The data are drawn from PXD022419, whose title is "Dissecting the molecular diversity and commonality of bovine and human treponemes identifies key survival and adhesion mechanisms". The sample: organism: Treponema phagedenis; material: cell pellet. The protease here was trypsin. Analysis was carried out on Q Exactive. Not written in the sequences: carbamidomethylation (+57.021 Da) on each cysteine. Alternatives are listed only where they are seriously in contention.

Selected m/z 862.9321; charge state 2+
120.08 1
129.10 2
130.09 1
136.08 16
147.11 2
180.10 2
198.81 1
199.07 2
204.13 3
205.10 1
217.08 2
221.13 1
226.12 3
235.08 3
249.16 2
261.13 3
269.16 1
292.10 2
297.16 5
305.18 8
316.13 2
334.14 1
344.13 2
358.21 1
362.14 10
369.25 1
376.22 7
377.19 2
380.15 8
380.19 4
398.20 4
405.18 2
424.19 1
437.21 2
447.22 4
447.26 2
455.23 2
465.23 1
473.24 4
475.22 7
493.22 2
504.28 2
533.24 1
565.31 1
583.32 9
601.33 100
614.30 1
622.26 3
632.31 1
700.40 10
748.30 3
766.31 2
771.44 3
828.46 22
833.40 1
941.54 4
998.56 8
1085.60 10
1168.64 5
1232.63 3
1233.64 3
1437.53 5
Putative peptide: ESYIM(ox)SGIGAVPGAATGK
Assignment confidence: 99%
PTMs: oxidation on M5 | Elemental formula: C74H121N19O26S | Monoisotopic mass: 1723.8451 Da | Intensity explained: 86% | Bond coverage: 16 of 17 | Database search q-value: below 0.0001 | From protein: Pyruvate, phosphate dikinase (ppdK, A0A0B7GVS2) | Precursor neutral mass: 1723.850 Da
Annotation: 147.11 (y1), 204.13 (y2), 305.18 (y3), 376.22 (y4), 447.26 (y5), 504.28 (y6), 601.33 (y7), 700.40 (y8), 771.44 (y9), 828.46 (y10), 941.54 (y11), 998.56 (y12), 1085.60 (y13), 1232.63 (y14), 217.08 (b2), 380.15 (b3), 129.10 (y1-H2O), 130.09 (y1-NH3), 358.21 (y4-H2O), 583.32 (y7-H2O), 1168.64 (y14-CH4SO), 199.07 (b2-H2O), 362.14 (b3-H2O), 475.22 (b4-H2O), 622.26 (b5-H2O), 766.31 (b7-H2O), 833.40 (b8-CH4SO), 226.12 (int(PGA)), 235.08 (int(M(ox)S)), 261.13 (int(IM(ox))), 292.10 (int(M(ox)SG)), 297.16 (int(PGAA)), 398.20 (int(PGAAT)), 405.18 (int(IM(ox)SG)), 424.19 (int(YIM(ox))), 455.23 (int(PGAATG)), 136.08 (immonium Y), 1233.64 (y14+i)